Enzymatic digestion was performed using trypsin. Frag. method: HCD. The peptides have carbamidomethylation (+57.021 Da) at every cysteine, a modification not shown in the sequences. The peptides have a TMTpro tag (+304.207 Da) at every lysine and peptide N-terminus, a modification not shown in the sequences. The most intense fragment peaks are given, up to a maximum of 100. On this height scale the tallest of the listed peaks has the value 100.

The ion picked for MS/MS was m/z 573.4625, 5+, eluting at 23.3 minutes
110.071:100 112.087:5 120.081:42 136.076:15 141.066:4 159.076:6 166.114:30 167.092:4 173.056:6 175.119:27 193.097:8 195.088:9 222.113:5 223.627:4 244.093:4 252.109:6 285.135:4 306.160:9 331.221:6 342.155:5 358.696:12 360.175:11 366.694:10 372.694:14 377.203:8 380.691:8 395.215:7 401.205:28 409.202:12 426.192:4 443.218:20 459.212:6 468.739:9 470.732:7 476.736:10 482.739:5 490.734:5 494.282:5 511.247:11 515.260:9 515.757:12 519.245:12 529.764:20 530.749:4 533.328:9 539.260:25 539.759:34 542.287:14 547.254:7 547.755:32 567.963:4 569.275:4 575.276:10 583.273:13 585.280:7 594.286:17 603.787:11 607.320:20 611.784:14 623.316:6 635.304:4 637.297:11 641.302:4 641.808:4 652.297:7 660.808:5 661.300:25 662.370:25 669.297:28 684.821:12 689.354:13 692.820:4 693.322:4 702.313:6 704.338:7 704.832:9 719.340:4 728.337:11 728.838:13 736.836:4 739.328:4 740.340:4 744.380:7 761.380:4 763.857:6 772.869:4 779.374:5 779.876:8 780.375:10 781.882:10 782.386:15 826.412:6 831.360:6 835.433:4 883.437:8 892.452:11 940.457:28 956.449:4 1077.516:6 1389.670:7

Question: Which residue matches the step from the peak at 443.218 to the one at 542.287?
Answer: Here the gap is 99.069, a match for valine (V) with its residue mass of 99.068.

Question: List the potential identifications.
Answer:
  GM[Oxidation]GGHGYGGAGDASSGFHGGHFVHMR [high, 99%]

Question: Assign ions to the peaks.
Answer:
mz,ion
175.119,y1
306.160,y2
443.218,y3
222.113,y3++
542.287,y4
689.354,y5
826.412,y6
883.437,y7
940.457,y8
470.732,y8++
1077.516,y9
539.260,y9++
641.302,y11++
684.821,y12++
728.337,y13++
763.857,y14++
623.316,b4
380.691,b5++
409.202,b6++
490.734,b7++
519.245,b8++
547.755,b9++
583.273,b10++
611.784,b11++
669.297,b12++
426.192,y3-NH3
530.749,y9-NH3++
719.340,y13-H2O++
739.328,b14-H2O++
141.066,AS-H2O internal
159.076,AS internal
167.092,GH-CO internal
173.056,GD internal
195.088,GH internal
244.093,AGD internal
252.109,GGH internal
285.135,FH internal
342.155,GFH internal
110.071,imm. H
112.087,imm. R-NH3
120.081,imm. F
136.076,imm. Y
539.759,y9++ iso1
641.808,y11++ iso1
728.838,y13++ iso1

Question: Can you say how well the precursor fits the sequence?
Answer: The error is -0.9 ppm relative to the theoretical m/z of 573.4630.

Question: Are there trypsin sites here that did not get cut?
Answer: The peptide contains none.